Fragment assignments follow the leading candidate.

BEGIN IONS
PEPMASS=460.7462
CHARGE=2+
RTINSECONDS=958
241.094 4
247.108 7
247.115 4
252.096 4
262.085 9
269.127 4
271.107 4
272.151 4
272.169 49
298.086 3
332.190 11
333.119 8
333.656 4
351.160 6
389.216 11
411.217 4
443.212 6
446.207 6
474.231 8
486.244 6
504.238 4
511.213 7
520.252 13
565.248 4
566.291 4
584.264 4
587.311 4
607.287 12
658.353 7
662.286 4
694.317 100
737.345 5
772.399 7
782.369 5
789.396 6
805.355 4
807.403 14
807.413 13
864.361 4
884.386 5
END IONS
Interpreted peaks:
m/z 332.190: y4
m/z 389.216: y5
m/z 520.252: y6
m/z 607.287: y7
m/z 694.317: y8
m/z 807.403: y9
m/z 789.396: y9-H2O
Assignment: IISSMGAGGK
Conf.: 99%
Modifications: none | Elemental formula: C38H69N11O13S | Theoretical neutral mass: 919.4797 Da | Matched intensity: 43% | Precursor neutral mass: 919.478 Da | Order not fixed by the main ion series: A7-K10
Looks chimeric with: M[+15.9949]NALSDPR, 2+, precursor 460.22. Ions: b2 262.085, y2 272.169, b4 446.207, y4 474.231, y5 587.311, y6 658.353

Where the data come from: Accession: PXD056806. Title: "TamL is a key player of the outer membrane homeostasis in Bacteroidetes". The origin of the sample is Flavobacterium johnsoniae. The sample was digested using trypsin. The measurements were made on timsTOF Pro.